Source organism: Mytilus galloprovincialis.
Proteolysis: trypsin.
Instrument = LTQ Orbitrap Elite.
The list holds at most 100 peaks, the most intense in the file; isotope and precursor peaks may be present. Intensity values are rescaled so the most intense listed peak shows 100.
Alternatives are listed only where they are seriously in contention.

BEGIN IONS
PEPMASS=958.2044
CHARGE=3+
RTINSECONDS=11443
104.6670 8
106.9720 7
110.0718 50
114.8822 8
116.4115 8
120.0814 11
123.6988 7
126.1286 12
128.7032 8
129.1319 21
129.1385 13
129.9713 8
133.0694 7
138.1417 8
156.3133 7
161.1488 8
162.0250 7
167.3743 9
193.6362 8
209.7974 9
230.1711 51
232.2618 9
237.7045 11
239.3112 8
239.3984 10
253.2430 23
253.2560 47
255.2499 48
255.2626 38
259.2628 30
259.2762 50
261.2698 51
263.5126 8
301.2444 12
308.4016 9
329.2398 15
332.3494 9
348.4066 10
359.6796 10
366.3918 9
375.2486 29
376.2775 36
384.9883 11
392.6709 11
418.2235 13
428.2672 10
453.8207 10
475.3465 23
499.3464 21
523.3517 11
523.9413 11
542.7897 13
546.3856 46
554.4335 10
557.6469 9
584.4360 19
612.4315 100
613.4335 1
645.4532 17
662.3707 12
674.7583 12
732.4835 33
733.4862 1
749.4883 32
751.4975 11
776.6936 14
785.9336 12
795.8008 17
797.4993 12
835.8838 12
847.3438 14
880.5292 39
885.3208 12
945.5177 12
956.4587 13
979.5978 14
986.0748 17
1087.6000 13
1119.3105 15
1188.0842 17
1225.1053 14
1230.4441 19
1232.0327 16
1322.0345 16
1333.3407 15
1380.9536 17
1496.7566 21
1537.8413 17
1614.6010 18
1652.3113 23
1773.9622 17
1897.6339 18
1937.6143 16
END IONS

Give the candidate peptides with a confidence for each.
[TMT6plex]-VIGLHMVGQGVDEMLQGFSVAVK[TMT6plex] (prob. 99%)

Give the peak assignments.
mz,ion
110.07,imm(H)
120.08,imm(F)
126.13,reporter
129.13,reporter
129.14,reporter
230.17,tag ion
301.24,a1
329.24,b1
375.25,b5++
376.28,y1
475.35,y2
499.35,b3
546.39,y3
584.44,a4
612.43,b4
613.43,b4 iso1
645.45,y4
732.48,y5
733.49,y5 iso1
749.49,b5
880.53,b6
979.60,b7

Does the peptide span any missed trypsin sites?
No missed cleavages.

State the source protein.
Glutathione reductase (MGAL_10B029158, A0A8B6DU33), residues 415 to 437.

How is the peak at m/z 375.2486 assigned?
The peak at m/z 375.2486 comes from b5++, that is, the first 5 residues (VIGLH), charge 2+.

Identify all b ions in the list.
b1, b3, b4, b5, b6 and b7.